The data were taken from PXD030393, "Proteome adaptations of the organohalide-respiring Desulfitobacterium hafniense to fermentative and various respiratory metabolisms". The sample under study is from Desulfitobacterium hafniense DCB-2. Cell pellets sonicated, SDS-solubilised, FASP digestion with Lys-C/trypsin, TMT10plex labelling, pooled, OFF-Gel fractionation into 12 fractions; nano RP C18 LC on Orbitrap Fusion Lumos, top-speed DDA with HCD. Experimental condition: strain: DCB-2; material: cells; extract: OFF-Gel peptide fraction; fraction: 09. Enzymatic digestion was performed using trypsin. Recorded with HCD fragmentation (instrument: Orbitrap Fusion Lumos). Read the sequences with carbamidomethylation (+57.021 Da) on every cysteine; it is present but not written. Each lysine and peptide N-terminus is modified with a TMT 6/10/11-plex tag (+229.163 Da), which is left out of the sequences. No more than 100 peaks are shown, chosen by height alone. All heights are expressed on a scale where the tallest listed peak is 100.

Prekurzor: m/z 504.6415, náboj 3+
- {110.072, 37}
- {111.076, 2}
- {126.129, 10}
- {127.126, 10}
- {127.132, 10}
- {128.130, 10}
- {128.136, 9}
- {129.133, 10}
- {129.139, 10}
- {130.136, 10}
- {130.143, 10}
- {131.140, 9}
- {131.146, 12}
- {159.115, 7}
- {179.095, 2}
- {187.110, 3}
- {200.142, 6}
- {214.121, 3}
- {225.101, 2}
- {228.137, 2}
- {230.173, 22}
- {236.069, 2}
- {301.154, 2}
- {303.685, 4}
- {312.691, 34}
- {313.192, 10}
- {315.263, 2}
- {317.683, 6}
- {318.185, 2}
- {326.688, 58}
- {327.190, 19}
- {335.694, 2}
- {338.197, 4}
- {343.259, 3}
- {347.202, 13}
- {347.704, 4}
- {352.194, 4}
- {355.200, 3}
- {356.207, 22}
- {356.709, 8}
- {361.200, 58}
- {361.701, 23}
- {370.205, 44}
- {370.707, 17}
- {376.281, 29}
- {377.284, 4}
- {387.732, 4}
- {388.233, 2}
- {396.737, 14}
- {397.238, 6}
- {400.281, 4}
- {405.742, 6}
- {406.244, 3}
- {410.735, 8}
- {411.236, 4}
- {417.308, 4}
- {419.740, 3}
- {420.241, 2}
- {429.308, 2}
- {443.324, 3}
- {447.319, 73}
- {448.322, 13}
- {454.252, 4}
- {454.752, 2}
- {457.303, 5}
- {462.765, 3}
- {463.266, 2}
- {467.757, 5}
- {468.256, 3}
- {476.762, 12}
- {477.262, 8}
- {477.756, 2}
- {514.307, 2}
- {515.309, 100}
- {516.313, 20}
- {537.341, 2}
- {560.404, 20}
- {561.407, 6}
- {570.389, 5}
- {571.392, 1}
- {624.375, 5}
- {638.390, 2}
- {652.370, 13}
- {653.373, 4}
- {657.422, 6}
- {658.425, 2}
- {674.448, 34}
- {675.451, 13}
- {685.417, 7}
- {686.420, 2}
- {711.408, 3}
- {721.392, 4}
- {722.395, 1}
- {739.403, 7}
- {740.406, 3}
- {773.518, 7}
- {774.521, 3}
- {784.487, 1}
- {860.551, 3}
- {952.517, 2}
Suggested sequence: IGDHSVNIAK (0.99)
Precursor error: +10.1 ppm
Share of listed intensity explained: 81%
Backbone bonds with an ion: 9 of 9
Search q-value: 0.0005
Precursor neutral mass: 1510.903 Da
Order not shown by the fragments: none
Explained peaks: b3 (515.309), y2 (447.319), b4^2 (326.688), b5-H2O^2 (361.200), b5^2 (370.205), Imm-H (110.072), y4 (674.448), y1 (376.281), b5-H2O^2 M+1 (361.701), tag ion (230.173), y3 (560.404), b3 M+1 (516.313), b4^2 M+1 (327.190), b5^2 M+1 (370.707), y4 M+1 (675.451), y2 M+1 (448.322), b4 (652.370), tag reporter (131.146), b7^2 (476.762), tag reporter (130.136), tag reporter (130.143), tag reporter (129.139), tag reporter (128.130), tag reporter (126.129), tag reporter (127.126), tag reporter (127.132), tag reporter (129.133), tag reporter (131.140), tag reporter (128.136), b7^2 M+1 (477.262), b6-H2O^2 (410.735), y5 (773.518), b5 (739.403), internal SV-CO (159.115), b4-H2O^2 (317.683), internal NI-CO (200.142), y4-NH3 (657.422), y3 M+1 (561.407), b7-H2O^2 (467.757), a4 (624.375), b6-H2O^2 M+1 (411.236), y1 M+1 (377.284), b4 M+1 (653.373), b5-H2O (721.392), b2 (400.281), b7-H2O^2 M+1 (468.256), b6^2 (419.740), y5 M+1 (774.521), b1 (343.259), a5 (711.408), internal SV (187.110), y6 (860.551), b5 M+1 (740.406), internal VN (214.121), internal HS (225.101), internal SVN (301.154), b6^2 M+1 (420.241), a1 (315.263), b4-H2O^2 M+1 (318.185), b7 (952.517), internal NI (228.137), y4-NH3 M+1 (658.425), Imm-H M+1 (111.076), y2-H2O (429.308), b5-H2O M+1 (722.395)